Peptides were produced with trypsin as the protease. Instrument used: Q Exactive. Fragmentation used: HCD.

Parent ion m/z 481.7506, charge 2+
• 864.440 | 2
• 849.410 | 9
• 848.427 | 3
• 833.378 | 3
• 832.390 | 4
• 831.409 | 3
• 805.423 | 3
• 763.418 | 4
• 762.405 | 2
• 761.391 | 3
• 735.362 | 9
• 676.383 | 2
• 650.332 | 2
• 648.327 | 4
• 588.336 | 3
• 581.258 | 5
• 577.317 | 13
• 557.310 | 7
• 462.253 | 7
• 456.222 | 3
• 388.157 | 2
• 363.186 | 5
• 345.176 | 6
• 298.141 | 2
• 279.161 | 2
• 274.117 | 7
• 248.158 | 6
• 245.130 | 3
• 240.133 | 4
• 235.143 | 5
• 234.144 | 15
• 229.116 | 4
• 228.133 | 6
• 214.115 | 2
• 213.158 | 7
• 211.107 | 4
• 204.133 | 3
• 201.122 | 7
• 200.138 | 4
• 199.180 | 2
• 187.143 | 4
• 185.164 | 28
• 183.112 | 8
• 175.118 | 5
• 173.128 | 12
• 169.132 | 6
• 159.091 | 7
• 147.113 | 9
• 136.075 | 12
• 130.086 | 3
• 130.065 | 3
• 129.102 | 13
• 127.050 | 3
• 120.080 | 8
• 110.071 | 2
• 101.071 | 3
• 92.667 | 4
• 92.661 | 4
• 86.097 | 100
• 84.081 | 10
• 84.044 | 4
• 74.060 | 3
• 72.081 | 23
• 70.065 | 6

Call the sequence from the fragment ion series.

The precursor has m/z 481.7506 and charge 2+, which gives a neutral mass of 961.487 Da.

y ladder, starting at 19.018 for water plus a proton, read from the C-terminus:
y1 147.113: +128.095 = K
y2 234.144: +87.031 = S
y3 363.186: +129.042 = E
y4 462.253: +99.067 = V
y5 648.327: +186.074 = W
y6 735.362: +87.035 = S
y7 849.410: +114.048 = N
The gap from the last y ion to the whole peptide (MH+) is 113.08, which corresponds to L/I

The peptide that matches is INSWVESK, with a calculated mass of 961.487 Da. The steps do not tell L from I, so the letters chosen there are not shown by the ladders.

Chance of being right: 99%
Annotated peaks: 72.081 (V immonium) | 84.044 (E-H2O immonium) | 84.081 (K-NH3 immonium) | 86.097 (L/I immonium) | 129.102 (y1-H2O) | 130.086 (y1-NH3) | 147.113 (y1) | 159.091 (W immonium) | 200.138 (a2) | 201.122 (VE-CO internal) | 211.107 (b2-NH3) | 228.133 (b2) | 229.116 (VE internal) | 234.144 (y2) | 274.117 (SW internal) | 298.141 (b3-NH3) | 345.176 (y3-H2O) | 363.186 (y3) | 388.157 (NSW internal) | 462.253 (y4) | 648.327 (y5) | 735.362 (y6) | 831.409 (y7-H2O) | 832.390 (y7-NH3) | 849.410 (y7)